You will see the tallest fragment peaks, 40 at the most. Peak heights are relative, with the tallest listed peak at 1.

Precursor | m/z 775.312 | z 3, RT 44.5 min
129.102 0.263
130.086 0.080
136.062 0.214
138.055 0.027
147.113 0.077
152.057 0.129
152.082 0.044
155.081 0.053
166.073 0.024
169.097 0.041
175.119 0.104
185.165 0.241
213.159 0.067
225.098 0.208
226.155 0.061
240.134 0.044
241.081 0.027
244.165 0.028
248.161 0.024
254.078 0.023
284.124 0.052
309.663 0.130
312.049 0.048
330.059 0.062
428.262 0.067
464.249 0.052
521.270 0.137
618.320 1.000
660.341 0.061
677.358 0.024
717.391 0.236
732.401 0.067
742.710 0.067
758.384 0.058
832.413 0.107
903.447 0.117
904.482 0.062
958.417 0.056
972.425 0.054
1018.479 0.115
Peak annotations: y6 at 618.320, a2 at 185.165, y7 at 717.391, y5 at 521.270, y6(2+) at 309.663, y9 at 903.447, y10 at 1018.479, y8 at 832.413, y1 at 175.119, b2 at 213.159, internal-PG at 155.081, y4 at 464.249
Best candidate: VLS[Phospho]DS[Phospho]EEEEKDADVPGTSTR (prob. 90%)
Mods: phosphorylation on S3 and phosphorylation on S5
Molecular formula: C87H144N24O46P2
Calculated mass: 2322.9142 Da
Matched intensity: 54%
Protein match: PH-interacting protein (Phip, Q8VDD9)
Measured neutral mass: 2322.914 Da

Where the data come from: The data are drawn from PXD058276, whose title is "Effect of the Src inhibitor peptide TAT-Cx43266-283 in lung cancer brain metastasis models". Sample source (organism): Mus musculus. Sample details: extract: phosphopeptides (titanium dioxide enrichment). Protease: trypsin. Recorded on Q Exactive.